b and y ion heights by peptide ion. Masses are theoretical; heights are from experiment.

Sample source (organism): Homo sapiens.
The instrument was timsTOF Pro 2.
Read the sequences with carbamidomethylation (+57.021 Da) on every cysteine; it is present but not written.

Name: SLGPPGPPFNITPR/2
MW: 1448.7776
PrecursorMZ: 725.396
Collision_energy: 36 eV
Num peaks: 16
272.172 164 y2
355.198 456 b4
373.219 256 y3
452.250 225 b5
486.303 72 y4
509.272 502 b6
600.346 77 y5
606.325 56 b7
747.415 67 y6
844.468 563 y7
941.520 758 y8
964.489 179 b10
998.542 610 y9
1095.595 999 y10
1192.647 51 y11
1249.669 405 y12

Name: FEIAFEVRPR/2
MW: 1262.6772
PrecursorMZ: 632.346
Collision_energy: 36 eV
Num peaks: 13
272.172 999 y2
277.118 719 b2
390.202 160 b3
428.273 146 y3
461.239 959 b4
527.341 306 y4
656.384 946 y5
803.452 546 y6
874.489 653 y7
987.573 879 y8
992.520 133 b8
1089.573 280 b9
1116.616 306 y9

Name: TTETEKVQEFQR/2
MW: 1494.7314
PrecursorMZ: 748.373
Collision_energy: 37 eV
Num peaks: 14
303.178 435 y2
433.193 470 b4
450.246 764 y3
562.235 376 b5
579.289 846 y4
690.330 999 b6
707.347 952 y5
789.399 317 b7
806.416 893 y6
934.510 129 y7
1046.500 118 b9
1063.553 764 y8
1164.601 576 y9
1293.643 987 y10

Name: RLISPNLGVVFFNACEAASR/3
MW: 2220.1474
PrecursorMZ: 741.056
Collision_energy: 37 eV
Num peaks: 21
262.151 951 y2
270.192 902 b2
397.748 854 b7 2+
404.225 338 y4
426.259 193 b8 2+
475.793 822 b9 2+
513.227 548 y9 2+
533.268 403 y5
681.404 177 b6
693.298 354 y6
764.336 806 y7
794.488 516 b7
851.510 902 b8
878.378 451 y8
950.578 564 b9
1025.447 999 y9
1049.647 370 b10
1172.515 451 y10
1196.715 161 b11
1271.584 677 y11
1343.783 161 b12

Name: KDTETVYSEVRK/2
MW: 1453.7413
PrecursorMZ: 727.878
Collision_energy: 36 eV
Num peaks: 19
244.129 204 b2
303.214 171 y2
345.177 585 b3
402.282 361 y3
474.219 526 b4
531.325 283 y4
575.267 388 b5
618.357 473 y5
674.336 151 b6
781.420 999 y6
837.399 184 b7
880.489 361 y7
981.536 315 y8
1053.474 585 b9
1110.579 388 y9
1152.542 66 b10
1211.627 210 y10
1308.643 151 b11
1326.654 539 y11

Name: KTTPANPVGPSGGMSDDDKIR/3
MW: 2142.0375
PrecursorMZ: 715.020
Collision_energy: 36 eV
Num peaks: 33
323.680 738 y5 2+
331.198 340 b3
405.229 238 b8 2+
416.298 579 y3
424.709 409 y7 2+
499.287 375 b5
531.325 114 y4
547.251 420 y10 2+
582.804 988 b13 2+
590.767 647 y11 2+
613.330 307 b6
639.293 125 y12 2+
646.352 329 y5
667.804 999 y13 2+
710.383 715 b7
717.338 806 y14 2+
761.379 340 y6
765.865 500 y15 2+
809.452 624 b8
822.886 250 y16 2+
848.411 534 y7
866.473 329 b9
906.931 522 y18 2+
957.455 114 y19 2+
979.451 295 y8
1036.473 295 y9
1093.494 114 y10
1107.579 114 b12
1164.601 125 b13
1180.526 522 y11
1334.600 409 y13
1382.673 261 b15
1433.669 465 y14

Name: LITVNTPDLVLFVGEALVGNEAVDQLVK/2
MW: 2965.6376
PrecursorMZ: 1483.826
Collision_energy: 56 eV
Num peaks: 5
1072.563 758 y10
1171.632 758 y11
1284.716 999 y12
1484.796 930 y14
1541.817 413 y15

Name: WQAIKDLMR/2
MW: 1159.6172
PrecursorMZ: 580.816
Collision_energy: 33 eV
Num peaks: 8
306.159 597 y2
315.145 721 b2
419.243 680 y3
534.270 763 y4
662.365 791 y5
775.449 375 y6
846.487 999 y7
974.545 361 y8

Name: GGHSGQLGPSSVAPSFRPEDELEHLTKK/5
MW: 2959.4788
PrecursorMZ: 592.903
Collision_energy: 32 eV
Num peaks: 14
252.109 723 b3
275.208 827 y2
376.255 172 y3
396.163 396 b5
489.340 482 y4
524.221 379 b6
626.398 190 y5
637.305 999 b7
694.327 517 b8
755.441 172 y6
868.525 465 y7
913.476 465 y15 2+
948.994 827 y16 2+
1085.561 190 y19 2+